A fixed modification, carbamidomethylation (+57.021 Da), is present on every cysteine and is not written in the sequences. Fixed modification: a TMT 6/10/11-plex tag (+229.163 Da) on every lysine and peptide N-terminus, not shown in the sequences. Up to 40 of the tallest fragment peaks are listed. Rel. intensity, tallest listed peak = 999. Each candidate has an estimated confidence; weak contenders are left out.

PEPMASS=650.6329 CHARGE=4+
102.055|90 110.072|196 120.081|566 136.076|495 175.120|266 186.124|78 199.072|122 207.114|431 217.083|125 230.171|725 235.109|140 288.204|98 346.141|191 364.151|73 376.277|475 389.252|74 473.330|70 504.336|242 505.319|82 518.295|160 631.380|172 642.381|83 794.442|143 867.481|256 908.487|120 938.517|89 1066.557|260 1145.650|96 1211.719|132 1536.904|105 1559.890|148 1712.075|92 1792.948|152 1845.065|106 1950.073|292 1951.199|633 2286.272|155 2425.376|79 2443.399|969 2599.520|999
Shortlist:
#1 EAELKEAEKELHEK [90%]
Molecular formula: C104[13C]16H199N23[15N]4O35; Monoisotopic mass: 2598.5040 Da; Error: -0.6 ppm; Backbone bonds with an ion: 4 of 13; Order not fixed by the main ion series: E1-E10
Fragment assignments: 376.277 [y1], 505.319 [y2], 642.381 [y3], 1845.065 [b10], 867.481 [y5-NH3], 1211.719 [b7-H2O], 2599.520 [precursor], 102.055 [immonium E], 110.072 [immonium H], 230.171 [whole tag]

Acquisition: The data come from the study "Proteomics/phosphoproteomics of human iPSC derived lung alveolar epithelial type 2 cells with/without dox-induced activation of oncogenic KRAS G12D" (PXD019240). The biological material was derived from Homo sapiens. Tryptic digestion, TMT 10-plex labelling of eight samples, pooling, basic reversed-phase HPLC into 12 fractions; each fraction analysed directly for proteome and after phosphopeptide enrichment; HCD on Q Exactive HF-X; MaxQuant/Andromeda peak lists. Proteolysis: trypsin. Instrument = Q Exactive HF-X. The software merged each recognised isotope cluster into one peak at charge 1.